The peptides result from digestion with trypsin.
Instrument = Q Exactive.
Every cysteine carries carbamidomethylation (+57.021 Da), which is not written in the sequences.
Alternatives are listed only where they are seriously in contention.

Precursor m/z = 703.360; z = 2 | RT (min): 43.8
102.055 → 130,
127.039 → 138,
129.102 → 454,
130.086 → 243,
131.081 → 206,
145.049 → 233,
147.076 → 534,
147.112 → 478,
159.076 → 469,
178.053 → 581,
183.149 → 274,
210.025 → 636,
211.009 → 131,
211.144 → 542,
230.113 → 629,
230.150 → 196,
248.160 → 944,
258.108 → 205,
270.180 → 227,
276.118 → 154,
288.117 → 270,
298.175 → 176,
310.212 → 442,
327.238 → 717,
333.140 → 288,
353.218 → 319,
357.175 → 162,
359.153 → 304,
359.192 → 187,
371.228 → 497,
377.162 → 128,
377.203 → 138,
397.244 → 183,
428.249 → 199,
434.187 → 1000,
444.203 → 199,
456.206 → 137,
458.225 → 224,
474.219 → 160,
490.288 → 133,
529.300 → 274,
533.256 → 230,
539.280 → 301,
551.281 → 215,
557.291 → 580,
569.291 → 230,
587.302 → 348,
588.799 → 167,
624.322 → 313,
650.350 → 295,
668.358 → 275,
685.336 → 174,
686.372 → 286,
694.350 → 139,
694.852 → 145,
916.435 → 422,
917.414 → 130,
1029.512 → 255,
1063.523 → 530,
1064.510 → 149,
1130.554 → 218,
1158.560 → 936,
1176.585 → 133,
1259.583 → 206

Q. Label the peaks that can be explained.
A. 102.055 immonium E; 129.102 y1-18; 130.086 y1-17; 131.081 a2; 147.112 y1; 159.076 b2; 230.113 b3; 230.150 y2-18; 248.160 y2; 357.175 b7-17^2; 359.192 y3-18; 377.203 y3; 490.288 y4; 588.799 y10^2; 624.322 y11^2; 694.350 precursor-18^2; 694.852 precursor-17^2; 916.435 b9; 1029.512 b10; 1063.523 y9; 1130.554 a11; 1158.560 b11; 1176.585 y10; 1259.583 b12

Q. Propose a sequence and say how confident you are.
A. SAAIACRGEIETK [0.99]